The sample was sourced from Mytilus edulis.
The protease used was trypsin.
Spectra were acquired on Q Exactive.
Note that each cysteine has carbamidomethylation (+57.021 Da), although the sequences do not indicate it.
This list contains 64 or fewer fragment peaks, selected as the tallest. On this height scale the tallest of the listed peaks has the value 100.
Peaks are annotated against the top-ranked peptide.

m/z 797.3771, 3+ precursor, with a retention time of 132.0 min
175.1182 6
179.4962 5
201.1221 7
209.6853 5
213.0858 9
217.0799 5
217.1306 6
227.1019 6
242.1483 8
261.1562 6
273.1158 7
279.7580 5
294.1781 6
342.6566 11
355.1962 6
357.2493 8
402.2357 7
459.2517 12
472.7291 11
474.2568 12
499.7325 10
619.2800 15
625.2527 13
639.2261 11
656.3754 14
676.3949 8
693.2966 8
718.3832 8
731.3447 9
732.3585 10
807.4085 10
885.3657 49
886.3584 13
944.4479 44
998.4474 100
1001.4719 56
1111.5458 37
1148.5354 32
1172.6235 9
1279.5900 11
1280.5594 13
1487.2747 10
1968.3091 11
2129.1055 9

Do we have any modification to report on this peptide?
Yes. Modification list: deamidation on N1.

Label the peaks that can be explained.
y4 (402.2357), y5 (459.2517), y6 (619.2800), y7 (732.3585), y9 (944.4479), y9(2+) (472.7291), y10 (1001.4719), y11 (1148.5354), y12 (1279.5900), b6 (625.2527), b8 (885.3657), b9 (998.4474), b9(2+) (499.7325), b10 (1111.5458), a2 (201.1221), int. PD (213.0858)

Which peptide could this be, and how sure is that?
N[Deamidated]LHGDSPYLIMFGPDICGPGTK
Posterior probability: 90%
Lower-ranked matches: nothing close

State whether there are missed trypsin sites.
No missed sites.

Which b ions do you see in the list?
b6, b8, b9 and b10.